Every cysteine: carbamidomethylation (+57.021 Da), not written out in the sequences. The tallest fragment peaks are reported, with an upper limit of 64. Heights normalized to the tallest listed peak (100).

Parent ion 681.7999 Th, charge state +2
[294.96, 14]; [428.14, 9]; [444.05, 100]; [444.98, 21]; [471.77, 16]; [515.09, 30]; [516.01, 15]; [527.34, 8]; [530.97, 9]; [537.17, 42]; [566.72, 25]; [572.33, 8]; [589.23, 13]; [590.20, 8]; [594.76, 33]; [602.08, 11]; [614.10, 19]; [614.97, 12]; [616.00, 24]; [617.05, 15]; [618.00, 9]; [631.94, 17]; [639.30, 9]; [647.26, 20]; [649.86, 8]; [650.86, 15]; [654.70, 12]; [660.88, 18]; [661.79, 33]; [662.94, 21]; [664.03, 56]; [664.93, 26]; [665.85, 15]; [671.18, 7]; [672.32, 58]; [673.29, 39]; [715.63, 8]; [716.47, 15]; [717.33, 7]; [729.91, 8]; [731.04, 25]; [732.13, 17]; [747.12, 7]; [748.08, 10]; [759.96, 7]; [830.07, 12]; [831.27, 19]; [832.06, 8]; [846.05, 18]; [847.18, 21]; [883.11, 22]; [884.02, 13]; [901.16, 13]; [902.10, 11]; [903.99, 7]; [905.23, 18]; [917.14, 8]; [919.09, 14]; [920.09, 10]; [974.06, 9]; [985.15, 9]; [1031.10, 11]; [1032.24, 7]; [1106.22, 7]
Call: ETTGGWDTAPDGR
Assignment confidence: almost certain
Modified residues: none | Error: +0.3 ppm | Intensity explained: 36% | Observed mass: 1361.585 Da | Specificity: one end was not made by the enzyme | Stretches of unproven order: E1-T2, P10-R13
Assigned peaks:
[294.96, 14] "none"; [428.14, 9] "none"; [444.05, 100] "y(4)"; [444.98, 21] "y(4) iso1"; [471.77, 16] "none"; [515.09, 30] "y(5)"; [516.01, 15] "none"; [527.34, 8] "none"; [530.97, 9] "none"; [537.17, 42] "none"; [566.72, 25] "y(11) 2+"; [572.33, 8] "none"; [589.23, 13] "none"; [590.20, 8] "none"; [594.76, 33] "none"; [602.08, 11] "none"; [614.10, 19] "b(6)-H2O"; [614.97, 12] "none"; [616.00, 24] "y(6)"; [617.05, 15] "none"; [618.00, 9] "none"; [631.94, 17] "b(6)"; [639.30, 9] "none"; [647.26, 20] "none"; [649.86, 8] "none"; [650.86, 15] "none"; [654.70, 12] "none"; [660.88, 18] "none"; [661.79, 33] "none"; [662.94, 21] "none"; [664.03, 56] "none"; [664.93, 26] "none"; [665.85, 15] "none"; [671.18, 7] "none"; [672.32, 58] "precursor-H2O 2+"; [673.29, 39] "none"; [715.63, 8] "none"; [716.47, 15] "none"; [717.33, 7] "none"; [729.91, 8] "none"; [731.04, 25] "y(7)"; [732.13, 17] "none"; [747.12, 7] "b(7)"; [748.08, 10] "none"; [759.96, 7] "none"; [830.07, 12] "b(8)-H2O"; [831.27, 19] "none"; [832.06, 8] "none"; [846.05, 18] "none"; [847.18, 21] "none"; [883.11, 22] "none"; [884.02, 13] "none"; [901.16, 13] "b(9)-H2O"; [902.10, 11] "none"; [903.99, 7] "none"; [905.23, 18] "none"; [917.14, 8] "y(8)"; [919.09, 14] "b(9)"; [920.09, 10] "b(9) iso1"; [974.06, 9] "y(9)"; [985.15, 9] "none"; [1031.10, 11] "y(10)"; [1032.24, 7] "y(10) iso1"; [1106.22, 7] "none"

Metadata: Digestion: trypsin. Ion dissociation was performed by CID. Fragments were measured at unit resolution, so match them within 0.5 m/z.